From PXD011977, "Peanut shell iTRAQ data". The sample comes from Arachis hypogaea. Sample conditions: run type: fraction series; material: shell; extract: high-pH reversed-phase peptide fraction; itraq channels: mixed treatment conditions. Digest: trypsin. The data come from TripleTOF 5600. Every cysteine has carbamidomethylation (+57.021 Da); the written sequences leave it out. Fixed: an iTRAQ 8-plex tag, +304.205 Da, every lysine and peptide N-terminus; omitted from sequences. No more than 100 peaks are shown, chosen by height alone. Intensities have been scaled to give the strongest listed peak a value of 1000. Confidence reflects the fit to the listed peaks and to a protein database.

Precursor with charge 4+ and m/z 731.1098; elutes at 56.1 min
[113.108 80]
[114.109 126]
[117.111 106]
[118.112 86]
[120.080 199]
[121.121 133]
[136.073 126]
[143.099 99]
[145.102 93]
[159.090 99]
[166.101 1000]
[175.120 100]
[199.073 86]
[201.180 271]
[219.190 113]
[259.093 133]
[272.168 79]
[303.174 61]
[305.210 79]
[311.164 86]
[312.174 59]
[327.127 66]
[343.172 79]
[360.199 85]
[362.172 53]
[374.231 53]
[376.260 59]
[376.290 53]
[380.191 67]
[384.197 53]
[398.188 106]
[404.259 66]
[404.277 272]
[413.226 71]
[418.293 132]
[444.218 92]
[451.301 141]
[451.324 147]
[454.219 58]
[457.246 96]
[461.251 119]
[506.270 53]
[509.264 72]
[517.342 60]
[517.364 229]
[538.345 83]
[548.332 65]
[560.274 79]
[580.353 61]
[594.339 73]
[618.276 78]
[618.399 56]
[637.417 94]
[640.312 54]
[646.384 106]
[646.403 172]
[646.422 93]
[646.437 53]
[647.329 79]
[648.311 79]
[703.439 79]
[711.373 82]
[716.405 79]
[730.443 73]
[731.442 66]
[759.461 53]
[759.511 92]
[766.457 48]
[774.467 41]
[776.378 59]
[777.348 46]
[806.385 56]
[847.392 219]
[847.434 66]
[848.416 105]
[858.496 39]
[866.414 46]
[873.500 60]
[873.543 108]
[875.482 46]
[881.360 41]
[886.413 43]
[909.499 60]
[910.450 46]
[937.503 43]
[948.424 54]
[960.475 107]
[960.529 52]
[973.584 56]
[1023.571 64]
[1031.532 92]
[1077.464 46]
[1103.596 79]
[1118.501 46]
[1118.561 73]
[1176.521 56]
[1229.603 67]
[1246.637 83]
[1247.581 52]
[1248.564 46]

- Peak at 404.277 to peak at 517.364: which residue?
  Measured gap 113.087 versus residue mass 113.084: a match to leucine or isoleucine (L/I).

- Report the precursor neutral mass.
  Neutral mass = 4 × (m/z − 1.00728) = 2920.410 Da.

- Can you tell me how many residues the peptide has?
  The peptide has 24 residues.

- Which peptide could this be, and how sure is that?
  * VIELNTEADGSEIQSALAEWTGQR	0.99

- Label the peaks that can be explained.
  b1 (404.277); b2 (517.364); y7 (847.392); b3 (646.403); reporter ion (121.121); reporter ion (114.109); y4 (461.251); b5 (873.543); y8 (960.475); reporter ion (117.111); y1 (175.120); imm W (159.090); y9 (1031.532); y4-17 (444.218); reporter ion (118.112); y3 (360.199); y11 (1246.637); reporter ion (113.108); y3-17 (343.172); y5 (647.329); y10 (1118.561); y11-17 (1229.603); y2 (303.174); y6 (776.378); a1 (376.290)

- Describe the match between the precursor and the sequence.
  The computed m/z is 731.1253; the error is therefore -21.2 ppm.

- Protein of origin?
  Glutaredoxin (Ahy_A06g029944, A0A445CUP0), residues 42 to 65.

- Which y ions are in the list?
  y1, y2, y3, y4, y5, y6, y7, y8, y9, y10 and y11.